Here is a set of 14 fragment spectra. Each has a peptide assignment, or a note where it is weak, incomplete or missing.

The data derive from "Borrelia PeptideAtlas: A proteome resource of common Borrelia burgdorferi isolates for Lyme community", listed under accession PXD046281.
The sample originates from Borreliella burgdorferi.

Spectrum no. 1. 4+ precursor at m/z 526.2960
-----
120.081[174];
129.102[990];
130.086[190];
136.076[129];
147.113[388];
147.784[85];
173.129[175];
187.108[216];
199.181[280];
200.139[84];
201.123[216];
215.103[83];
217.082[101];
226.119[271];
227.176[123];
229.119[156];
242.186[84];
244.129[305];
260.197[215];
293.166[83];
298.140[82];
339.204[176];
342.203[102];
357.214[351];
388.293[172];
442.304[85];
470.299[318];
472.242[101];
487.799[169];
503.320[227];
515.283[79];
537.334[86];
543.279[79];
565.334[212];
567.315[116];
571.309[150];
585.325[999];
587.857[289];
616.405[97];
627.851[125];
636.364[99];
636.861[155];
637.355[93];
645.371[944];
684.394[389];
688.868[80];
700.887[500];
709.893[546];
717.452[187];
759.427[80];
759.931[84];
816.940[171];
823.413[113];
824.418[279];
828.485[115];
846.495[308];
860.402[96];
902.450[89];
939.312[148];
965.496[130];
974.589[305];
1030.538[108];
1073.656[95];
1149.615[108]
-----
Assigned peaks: none made
Putative IDs: unknown
Observed mass: 2101.155 Da

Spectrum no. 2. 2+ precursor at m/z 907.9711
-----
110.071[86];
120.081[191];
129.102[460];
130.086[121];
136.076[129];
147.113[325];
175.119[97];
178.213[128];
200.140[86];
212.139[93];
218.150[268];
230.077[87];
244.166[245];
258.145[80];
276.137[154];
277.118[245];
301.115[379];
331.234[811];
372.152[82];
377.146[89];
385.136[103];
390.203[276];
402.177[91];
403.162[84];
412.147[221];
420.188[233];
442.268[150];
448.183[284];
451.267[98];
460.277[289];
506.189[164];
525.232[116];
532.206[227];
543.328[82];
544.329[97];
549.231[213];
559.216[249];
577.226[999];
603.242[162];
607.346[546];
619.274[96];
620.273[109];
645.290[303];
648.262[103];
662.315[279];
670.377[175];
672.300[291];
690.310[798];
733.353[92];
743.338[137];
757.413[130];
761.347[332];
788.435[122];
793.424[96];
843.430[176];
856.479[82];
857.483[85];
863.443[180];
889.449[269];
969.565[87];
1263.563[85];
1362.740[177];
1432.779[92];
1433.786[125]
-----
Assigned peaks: none made
Putative IDs: no reliable match
Observed mass: 1813.928 Da

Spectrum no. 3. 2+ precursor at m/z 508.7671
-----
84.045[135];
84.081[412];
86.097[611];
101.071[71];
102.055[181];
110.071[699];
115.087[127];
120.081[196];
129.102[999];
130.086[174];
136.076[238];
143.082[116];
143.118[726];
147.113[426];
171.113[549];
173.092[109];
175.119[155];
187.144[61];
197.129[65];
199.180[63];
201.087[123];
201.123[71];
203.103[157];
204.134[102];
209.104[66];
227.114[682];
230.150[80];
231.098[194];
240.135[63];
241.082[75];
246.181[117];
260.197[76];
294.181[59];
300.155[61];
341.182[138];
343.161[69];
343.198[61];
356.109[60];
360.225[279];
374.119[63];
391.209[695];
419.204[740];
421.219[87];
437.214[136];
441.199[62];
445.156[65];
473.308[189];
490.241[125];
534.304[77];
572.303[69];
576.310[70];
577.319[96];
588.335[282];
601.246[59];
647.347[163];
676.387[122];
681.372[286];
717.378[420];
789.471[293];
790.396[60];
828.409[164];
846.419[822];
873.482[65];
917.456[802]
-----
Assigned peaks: y(3) = 360.225, y(5) = 588.335, y(6) = 717.378, y(7) = 846.419, b(1) = 171.113, b(2) = 300.155, y(7)-H2O = 828.409, a(1) = 143.118, E-H2O immonium = 84.045, K-NH3 immonium = 84.081, L/I immonium = 86.097, E immonium = 102.055
Putative IDs: {"[+42.0106]-KEELN[+0.9840]DLL": "80%", "[+42.0106]-KEELNDLL at M+1": "10%"}
Deamidation and a 13C precursor both add about 1 Da.
Observed mass: 1015.520 Da

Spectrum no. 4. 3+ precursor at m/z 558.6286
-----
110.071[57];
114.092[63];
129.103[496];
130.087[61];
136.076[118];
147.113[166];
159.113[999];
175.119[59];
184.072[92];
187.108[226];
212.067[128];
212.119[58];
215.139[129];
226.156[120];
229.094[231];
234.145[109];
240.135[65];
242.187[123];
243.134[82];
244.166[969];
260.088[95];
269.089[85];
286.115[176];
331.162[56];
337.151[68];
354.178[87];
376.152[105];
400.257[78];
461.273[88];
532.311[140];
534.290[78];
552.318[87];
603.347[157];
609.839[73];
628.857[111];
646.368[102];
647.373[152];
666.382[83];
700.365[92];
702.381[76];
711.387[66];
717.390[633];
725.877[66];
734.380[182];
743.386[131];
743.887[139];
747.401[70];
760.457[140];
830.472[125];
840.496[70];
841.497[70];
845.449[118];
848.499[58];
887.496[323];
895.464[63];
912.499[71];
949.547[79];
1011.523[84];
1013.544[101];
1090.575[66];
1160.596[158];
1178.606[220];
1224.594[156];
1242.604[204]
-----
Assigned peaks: none made
Putative IDs: unknown
Observed mass: 1672.864 Da

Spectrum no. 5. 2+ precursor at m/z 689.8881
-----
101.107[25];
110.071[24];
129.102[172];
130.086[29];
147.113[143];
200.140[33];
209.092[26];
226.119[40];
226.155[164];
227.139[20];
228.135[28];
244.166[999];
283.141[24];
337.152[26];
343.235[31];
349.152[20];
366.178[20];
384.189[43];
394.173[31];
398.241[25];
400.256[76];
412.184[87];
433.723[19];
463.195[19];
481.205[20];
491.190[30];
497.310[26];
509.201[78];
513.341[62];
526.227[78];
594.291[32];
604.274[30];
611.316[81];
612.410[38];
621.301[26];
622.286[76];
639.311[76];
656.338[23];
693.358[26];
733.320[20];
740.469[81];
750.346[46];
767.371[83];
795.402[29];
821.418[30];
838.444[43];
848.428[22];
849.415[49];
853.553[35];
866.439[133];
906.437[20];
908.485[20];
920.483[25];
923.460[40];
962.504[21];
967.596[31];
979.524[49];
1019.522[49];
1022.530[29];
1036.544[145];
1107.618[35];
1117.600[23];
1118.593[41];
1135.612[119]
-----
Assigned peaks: none made
Putative IDs: not identified
Observed mass: 1377.762 Da

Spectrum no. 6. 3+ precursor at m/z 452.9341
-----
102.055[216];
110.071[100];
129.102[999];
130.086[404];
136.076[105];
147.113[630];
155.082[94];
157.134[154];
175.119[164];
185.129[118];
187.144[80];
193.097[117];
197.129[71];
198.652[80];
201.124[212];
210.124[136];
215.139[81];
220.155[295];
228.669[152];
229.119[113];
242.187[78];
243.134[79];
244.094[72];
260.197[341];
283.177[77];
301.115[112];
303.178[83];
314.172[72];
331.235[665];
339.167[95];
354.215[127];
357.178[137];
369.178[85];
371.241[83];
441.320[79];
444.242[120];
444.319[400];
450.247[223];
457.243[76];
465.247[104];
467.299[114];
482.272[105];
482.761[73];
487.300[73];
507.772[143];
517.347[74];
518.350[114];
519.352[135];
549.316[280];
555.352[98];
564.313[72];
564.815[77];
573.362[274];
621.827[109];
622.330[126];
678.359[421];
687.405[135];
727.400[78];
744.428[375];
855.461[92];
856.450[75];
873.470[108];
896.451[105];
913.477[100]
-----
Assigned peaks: none made
Putative IDs: unassigned
Observed mass: 1355.780 Da

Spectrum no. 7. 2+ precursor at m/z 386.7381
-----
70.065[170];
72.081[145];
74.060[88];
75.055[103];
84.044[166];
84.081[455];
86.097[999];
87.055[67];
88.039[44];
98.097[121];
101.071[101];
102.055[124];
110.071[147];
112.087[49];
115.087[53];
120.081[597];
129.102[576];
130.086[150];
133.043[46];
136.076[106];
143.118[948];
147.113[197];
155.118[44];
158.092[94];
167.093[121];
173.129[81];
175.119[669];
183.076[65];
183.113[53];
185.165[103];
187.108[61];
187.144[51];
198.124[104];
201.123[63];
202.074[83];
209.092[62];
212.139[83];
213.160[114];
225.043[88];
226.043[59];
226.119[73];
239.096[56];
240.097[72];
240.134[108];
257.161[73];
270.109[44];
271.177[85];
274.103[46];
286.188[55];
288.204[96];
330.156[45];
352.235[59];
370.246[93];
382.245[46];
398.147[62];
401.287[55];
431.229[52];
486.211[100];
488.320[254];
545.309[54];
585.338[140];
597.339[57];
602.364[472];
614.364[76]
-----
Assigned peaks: y(1) = 175.119, y(2) = 288.204, y(3) = 401.287, y(4) = 488.320, y(6) = 602.364, y(1)-NH3 = 158.092, y(2)-NH3 = 271.177, y(6)-NH3 = 585.338, a(1) = 143.118, a(3) = 257.161, K-NH3 immonium = 84.081, L/I immonium = 86.097, R-NH3 immonium = 112.087
Putative IDs: {"[+42.0106]-KGGSIIR": "99%"}
Observed mass: 771.462 Da

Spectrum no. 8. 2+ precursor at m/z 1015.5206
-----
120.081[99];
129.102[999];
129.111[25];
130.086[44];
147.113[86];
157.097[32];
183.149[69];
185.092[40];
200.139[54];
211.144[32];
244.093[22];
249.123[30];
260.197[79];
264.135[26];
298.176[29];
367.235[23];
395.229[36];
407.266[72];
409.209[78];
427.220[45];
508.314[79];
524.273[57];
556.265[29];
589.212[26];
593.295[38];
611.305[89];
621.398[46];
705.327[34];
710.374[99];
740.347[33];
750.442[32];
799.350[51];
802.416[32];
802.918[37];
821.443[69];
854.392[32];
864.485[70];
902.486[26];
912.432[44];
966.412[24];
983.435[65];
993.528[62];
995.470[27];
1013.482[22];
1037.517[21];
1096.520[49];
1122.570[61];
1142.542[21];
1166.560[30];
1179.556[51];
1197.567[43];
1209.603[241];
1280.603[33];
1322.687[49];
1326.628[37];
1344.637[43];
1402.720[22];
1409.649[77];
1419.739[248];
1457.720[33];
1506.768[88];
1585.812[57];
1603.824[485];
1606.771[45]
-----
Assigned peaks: none made
Putative IDs: unassigned
Observed mass: 2029.027 Da

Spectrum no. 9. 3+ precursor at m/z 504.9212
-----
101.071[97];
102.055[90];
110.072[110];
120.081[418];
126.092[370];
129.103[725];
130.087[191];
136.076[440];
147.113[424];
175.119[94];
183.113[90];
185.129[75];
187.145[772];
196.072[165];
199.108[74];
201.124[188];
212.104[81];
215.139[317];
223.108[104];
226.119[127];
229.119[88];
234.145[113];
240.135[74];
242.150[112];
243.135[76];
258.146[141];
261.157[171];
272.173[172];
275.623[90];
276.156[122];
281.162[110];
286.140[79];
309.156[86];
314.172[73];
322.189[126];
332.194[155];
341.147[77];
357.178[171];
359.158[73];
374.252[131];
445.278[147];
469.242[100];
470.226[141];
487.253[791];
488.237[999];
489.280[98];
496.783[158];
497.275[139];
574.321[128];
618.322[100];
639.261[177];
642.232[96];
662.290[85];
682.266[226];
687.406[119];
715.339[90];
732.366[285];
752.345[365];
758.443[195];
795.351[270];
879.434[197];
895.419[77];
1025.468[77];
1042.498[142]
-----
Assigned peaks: y(1) = 147.113, y(3) = 374.252, y(4) = 489.280, y(5) = 618.322, y(6) = 732.366, y(7) = 879.434, y(8) = 1042.498, b(2) = 242.150, b(3) = 357.178, y(1)-H2O = 129.103, y(1)-NH3 = 130.087, y(6)-NH3 = 715.339, y(8)-NH3 = 1025.468, E immonium = 102.055, F immonium = 120.081, Y immonium = 136.076
Putative IDs: {"[+42.0106]-AKDIYFNEDARK at M+1": "99%"}
Observed mass: 1511.742 Da (M+1 peak)

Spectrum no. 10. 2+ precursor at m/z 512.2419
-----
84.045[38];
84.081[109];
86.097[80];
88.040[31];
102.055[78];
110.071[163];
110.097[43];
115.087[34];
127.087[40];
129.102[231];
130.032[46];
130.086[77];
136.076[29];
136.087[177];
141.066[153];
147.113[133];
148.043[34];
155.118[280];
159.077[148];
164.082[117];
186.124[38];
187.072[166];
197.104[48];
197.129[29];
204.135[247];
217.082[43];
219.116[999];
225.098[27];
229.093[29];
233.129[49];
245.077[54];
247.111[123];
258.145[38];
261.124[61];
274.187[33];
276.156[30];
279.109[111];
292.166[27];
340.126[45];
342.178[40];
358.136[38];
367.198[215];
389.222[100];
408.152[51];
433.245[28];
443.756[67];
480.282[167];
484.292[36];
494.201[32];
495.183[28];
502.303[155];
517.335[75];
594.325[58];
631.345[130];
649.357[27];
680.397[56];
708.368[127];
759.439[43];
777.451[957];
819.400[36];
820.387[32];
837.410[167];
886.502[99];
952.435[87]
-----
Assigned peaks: y(1) = 147.113, y(2) = 204.135, y(3) = 367.198, y(4) = 480.282, y(5) = 594.325, y(6) = 708.368, y(7) = 837.410, y(8) = 952.435, b(2) = 187.072, y(1)-H2O = 129.102, y(1)-NH3 = 130.086, y(2)-H2O = 186.124, y(7)-H2O = 819.400, y(7)-NH3 = 820.387, a(2) = 159.077, int. ENN-H2O = 340.126, int. NNL = 342.178, int. ENN = 358.136, E-H2O immonium = 84.045, K-NH3 immonium = 84.081, L/I immonium = 86.097, E immonium = 102.055, Y immonium = 136.076
Putative IDs: {"AN[+0.9840]ENNLYGK": "99%"}
Observed mass: 1022.469 Da

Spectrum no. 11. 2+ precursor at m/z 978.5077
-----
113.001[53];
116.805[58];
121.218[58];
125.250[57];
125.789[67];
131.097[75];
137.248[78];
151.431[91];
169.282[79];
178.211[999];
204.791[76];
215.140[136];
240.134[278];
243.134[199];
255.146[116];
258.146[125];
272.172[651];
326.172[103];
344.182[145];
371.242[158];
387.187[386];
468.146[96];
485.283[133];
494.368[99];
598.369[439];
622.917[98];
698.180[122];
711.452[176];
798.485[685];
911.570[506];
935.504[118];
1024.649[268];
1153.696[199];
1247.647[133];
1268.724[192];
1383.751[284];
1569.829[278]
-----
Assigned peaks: y(2) = 272.172, y(3) = 371.242, y(4) = 485.283, y(5) = 598.369, y(6) = 711.452, y(7) = 798.485, y(8) = 911.570, y(9) = 1024.649, y(10) = 1153.696, y(11) = 1268.724, y(12) = 1383.751, y(13) = 1569.829, y(2)-NH3 = 255.146, int. LE-CO = 215.140, int. LE = 243.134
Putative IDs: {"[+42.0106]-TLEWDDELLSILNVPR at M+1": "99%"}
Observed mass: 1955.001 Da (M+1 peak)

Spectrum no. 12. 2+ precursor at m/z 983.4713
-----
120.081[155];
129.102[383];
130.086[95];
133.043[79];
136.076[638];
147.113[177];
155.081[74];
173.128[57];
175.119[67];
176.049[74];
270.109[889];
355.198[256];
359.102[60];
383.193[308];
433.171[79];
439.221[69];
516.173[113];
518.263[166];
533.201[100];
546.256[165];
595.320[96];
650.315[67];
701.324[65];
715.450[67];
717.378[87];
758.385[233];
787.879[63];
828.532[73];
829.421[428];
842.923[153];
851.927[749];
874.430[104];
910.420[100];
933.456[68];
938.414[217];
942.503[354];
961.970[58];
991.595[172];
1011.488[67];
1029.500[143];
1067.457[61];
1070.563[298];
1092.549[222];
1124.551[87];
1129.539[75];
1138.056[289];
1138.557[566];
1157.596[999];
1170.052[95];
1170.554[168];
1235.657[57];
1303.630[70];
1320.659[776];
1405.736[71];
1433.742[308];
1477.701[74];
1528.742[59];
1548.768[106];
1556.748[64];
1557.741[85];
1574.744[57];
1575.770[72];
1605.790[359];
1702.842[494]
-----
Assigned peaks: y(1) = 147.113, y(3) = 439.221, y(4) = 595.320, y(5) = 758.385, y(6) = 829.421, y(7) = 942.503, y(8) = 1070.563, y(9) = 1157.596, y(10) = 1320.659, y(11) = 1433.742, y(11)++ = 717.378, y(12) = 1548.768, y(13) = 1605.790, y(14) = 1702.842, y(14)++ = 851.927, y(15)++ = 933.456, y(1)-H2O = 129.102, y(1)-NH3 = 130.086, y(10)-NH3 = 1303.630, y(14)-H2O++ = 842.923, int. PG = 155.081, int. PGD = 270.109, int. PGDL = 383.193, int. YPGD = 433.171, int. PGDLY = 546.256, Y immonium = 136.076
Putative IDs: {"[+42.0106]-GYPGDLYSQLAYRYEK at M+1": "99%"}
Observed mass: 1964.928 Da (M+1 peak)

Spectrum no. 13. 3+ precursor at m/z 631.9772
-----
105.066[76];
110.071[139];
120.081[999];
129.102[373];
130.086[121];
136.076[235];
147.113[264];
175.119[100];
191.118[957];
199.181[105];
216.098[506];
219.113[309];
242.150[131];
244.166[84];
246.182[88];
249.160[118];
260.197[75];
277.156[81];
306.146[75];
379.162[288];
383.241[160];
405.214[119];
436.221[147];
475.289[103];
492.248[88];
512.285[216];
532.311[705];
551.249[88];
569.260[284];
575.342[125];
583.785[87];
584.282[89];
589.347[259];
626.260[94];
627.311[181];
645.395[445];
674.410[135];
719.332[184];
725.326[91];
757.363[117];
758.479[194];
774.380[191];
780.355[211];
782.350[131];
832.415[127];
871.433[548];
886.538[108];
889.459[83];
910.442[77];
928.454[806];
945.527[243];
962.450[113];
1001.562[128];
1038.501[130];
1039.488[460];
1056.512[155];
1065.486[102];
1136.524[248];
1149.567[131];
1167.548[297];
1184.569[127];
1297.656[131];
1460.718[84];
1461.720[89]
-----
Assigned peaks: none made
Putative IDs: no reliable match
Observed mass: 1892.910 Da

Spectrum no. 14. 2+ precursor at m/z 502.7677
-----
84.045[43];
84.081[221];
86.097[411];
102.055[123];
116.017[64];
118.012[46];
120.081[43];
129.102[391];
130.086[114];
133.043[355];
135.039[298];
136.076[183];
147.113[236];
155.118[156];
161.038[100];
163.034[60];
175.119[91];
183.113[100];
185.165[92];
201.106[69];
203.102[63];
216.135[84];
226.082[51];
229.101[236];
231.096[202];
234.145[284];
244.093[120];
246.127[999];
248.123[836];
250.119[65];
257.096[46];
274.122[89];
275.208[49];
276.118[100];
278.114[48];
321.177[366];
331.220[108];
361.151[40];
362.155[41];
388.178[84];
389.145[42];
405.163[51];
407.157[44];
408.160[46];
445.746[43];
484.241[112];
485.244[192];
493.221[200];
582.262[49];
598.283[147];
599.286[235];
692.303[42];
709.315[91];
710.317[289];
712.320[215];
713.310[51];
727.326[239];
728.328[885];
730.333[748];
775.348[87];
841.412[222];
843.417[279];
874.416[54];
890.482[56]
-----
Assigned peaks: none made
Putative IDs: no reliable match
Observed mass: 1003.521 Da